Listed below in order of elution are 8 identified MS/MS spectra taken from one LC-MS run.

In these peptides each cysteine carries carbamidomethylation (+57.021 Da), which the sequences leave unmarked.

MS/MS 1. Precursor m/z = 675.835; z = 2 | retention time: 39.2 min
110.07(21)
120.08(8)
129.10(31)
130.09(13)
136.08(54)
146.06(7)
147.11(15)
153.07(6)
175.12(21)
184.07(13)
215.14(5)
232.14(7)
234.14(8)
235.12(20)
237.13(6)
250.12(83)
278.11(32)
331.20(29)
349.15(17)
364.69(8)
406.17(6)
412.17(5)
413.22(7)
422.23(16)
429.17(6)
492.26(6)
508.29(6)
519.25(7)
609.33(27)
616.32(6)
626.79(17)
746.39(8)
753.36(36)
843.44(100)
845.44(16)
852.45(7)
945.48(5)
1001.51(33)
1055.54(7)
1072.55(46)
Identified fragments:
* 175.12 = y1
* 232.14 = y2
* 508.29 = y4
* 609.33 = y5
* 746.39 = y6
* 843.44 = y7
* 422.23 = y7^2
* 1001.51 = y9
* 1072.55 = y10
* 278.11 = b2
* 349.15 = b3
* 406.17 = b4
* 364.69 = y6-H2O^2
* 413.22 = y7-H2O^2
* 492.26 = y9-H2O^2
* 250.12 = a2
* 215.14 = int TL
* 235.12 = int PH
* 110.07 = immonium H
* 136.08 = immonium Y
Leading candidate: NYAGTPHTLYGR isolated at M+1, probability 0.99

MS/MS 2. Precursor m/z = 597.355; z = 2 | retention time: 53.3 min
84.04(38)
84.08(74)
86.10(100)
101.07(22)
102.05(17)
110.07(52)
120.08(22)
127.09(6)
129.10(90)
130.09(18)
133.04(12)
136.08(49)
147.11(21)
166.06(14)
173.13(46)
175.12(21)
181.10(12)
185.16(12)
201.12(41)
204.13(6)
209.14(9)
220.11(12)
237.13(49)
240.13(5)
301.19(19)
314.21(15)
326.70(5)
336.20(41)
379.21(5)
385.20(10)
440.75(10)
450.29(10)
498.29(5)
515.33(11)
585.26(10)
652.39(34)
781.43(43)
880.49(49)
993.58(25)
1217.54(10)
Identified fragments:
* 175.12 = y1
* 515.33 = y4
* 652.39 = y5
* 326.70 = y5^2
* 880.49 = y7
* 440.75 = y7^2
* 993.58 = y8
* 84.08 = immonium K-NH3
* 86.10 = immonium L/I
* 110.07 = immonium H
Leading candidate: KALPMHNLLR isolated at M+1, probability 0.85

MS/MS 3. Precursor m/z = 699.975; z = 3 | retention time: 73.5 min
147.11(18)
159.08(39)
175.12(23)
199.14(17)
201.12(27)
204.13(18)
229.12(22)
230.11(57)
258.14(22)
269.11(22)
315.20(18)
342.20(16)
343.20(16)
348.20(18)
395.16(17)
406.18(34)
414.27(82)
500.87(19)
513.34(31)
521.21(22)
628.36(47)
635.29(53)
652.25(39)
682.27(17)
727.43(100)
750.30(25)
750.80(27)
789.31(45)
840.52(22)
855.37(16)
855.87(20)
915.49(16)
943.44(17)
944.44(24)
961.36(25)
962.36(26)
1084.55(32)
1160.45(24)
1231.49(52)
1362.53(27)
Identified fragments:
* 175.12 = y1
* 406.18 = y3
* 521.21 = y4
* 652.25 = y5
* 789.31 = y6
* 395.16 = y6^2
* 961.36 = y8
* 1160.45 = y10
* 1231.49 = y11
* 1362.53 = y12
* 750.30 = y13^2
* 855.37 = y15^2
* 258.14 = a3
* 348.20 = int PLH
* 750.80 = y13^2 M+1
* 855.87 = y15^2 M+1
* 962.36 = y8 M+1
Leading candidate: N(deam)GLTPLHMAAQGDHMDCAR isolated at M+2, probability 0.90

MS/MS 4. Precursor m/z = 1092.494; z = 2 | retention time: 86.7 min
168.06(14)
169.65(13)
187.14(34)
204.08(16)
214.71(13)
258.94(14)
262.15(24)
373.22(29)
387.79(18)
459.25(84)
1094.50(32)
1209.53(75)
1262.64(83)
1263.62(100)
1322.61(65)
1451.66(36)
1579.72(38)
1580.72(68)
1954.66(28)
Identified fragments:
* 373.22 = y3
* 1094.50 = y9
* 1209.53 = y10
* 1322.61 = y11
* 1579.72 = y13
* 1580.72 = y13 M+1
Leading candidate: SQTTWEQIDCGQQFTPTR isolated at M+1, probability 0.85

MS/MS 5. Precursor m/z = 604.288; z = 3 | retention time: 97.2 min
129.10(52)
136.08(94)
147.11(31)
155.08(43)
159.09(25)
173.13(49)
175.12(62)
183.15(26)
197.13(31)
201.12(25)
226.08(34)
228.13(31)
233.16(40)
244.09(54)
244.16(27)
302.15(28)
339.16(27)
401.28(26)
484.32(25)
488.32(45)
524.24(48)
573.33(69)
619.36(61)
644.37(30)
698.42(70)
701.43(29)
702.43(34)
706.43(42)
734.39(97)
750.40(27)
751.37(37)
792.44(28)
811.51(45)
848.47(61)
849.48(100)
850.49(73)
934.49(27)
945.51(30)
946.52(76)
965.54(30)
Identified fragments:
* 175.12 = y1
* 401.28 = y3
* 488.32 = y4
* 619.36 = y5
* 734.39 = y6
* 934.49 = y8
* 244.09 = b2
* 226.08 = b2-H2O
Leading candidate: DQNKEMESLDMSLIR isolated at M+2, probability 0.95

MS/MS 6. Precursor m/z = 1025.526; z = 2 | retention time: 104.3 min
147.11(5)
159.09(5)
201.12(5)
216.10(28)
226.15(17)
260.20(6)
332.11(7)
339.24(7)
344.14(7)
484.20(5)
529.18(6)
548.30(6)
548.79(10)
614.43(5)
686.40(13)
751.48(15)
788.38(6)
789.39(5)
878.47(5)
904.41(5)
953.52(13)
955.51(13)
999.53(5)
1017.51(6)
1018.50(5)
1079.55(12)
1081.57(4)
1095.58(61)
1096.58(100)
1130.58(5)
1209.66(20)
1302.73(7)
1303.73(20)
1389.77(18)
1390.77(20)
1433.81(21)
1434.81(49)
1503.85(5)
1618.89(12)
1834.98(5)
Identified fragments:
* 147.11 = y1
* 260.20 = y2
* 614.43 = y5
* 751.48 = y6
* 1302.73 = y11
* 1389.77 = y12
* 216.10 = b2
* 529.18 = b5-H2O
* 1303.73 = y11 M+1
* 1390.77 = y12 M+1
Leading candidate: SQSEDLSSTSYLHQLLLK isolated at M+1, probability 0.90

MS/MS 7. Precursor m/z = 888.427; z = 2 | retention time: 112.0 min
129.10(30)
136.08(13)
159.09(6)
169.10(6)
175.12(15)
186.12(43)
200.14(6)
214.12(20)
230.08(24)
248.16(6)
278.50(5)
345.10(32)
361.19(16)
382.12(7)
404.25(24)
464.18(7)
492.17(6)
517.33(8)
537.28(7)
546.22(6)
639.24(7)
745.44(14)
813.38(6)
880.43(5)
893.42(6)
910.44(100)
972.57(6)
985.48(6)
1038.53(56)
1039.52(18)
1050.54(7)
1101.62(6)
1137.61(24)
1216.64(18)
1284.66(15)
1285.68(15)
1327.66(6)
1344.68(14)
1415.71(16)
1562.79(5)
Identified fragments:
* 175.12 = y1
* 537.28 = y4
* 813.38 = y6
* 910.44 = y7
* 1038.53 = y8
* 1137.61 = y9
* 1284.66 = y10
* 230.08 = b2
* 345.10 = b3
* 492.17 = b4
* 639.24 = b5
* 893.42 = y7-NH3
* 464.18 = a4
Leading candidate: NDN(deam)FFVKPFESQFR, probability 0.90; alternatively N(deam)DNFFVKPFESQFR, probability 0.05
Too few site-determining ions to place the modification firmly.

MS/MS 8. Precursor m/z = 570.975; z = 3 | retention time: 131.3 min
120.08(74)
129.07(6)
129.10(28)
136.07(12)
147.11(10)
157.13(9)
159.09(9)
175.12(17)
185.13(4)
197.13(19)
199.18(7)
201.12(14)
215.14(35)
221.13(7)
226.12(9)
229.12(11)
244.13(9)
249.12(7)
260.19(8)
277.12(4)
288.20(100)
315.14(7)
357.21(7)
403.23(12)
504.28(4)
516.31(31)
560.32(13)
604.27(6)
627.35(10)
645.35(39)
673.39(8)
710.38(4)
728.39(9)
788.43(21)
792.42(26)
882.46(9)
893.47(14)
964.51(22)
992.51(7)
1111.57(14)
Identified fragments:
* 175.12 = y1
* 288.20 = y2
* 403.23 = y3
* 516.31 = y4
* 645.35 = y5
* 792.42 = y6
* 893.47 = y7
* 964.51 = y8
* 1111.57 = y9
* 627.35 = y5-H2O
* 728.39 = b6-H2O
* 215.14 = a2
* 201.12 = int LD-CO
* 221.13 = int TF-CO
* 229.12 = int LD
* 244.13 = int DK
* 249.12 = int TF
* 277.12 = int FE
* 357.21 = int LDK
* 504.28 = int LDKF
* 120.08 = immonium F
Leading candidate: EILDKFATFELDLR isolated at M+1, probability 0.99

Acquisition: This sample is of Mytilus edulis origin. The study tests how isolated mitochondria of the blue mussel respond to acute hypoxia-reoxygenation stress (10 min anoxia then 15 min reoxygenation) compared with normoxic controls. Enriched mitochondrial phosphoproteins were analysed by label-free LC-MS/MS in five biological replicates per condition. The sample: material: digestive gland mitochondria; extract: phosphoprotein enrichment; treatment: hypoxia-reoxygenation (10 min anoxia, 15 min reoxygenation). The sample was digested using trypsin. The mass spectrometer used for acquisition was Q Exactive.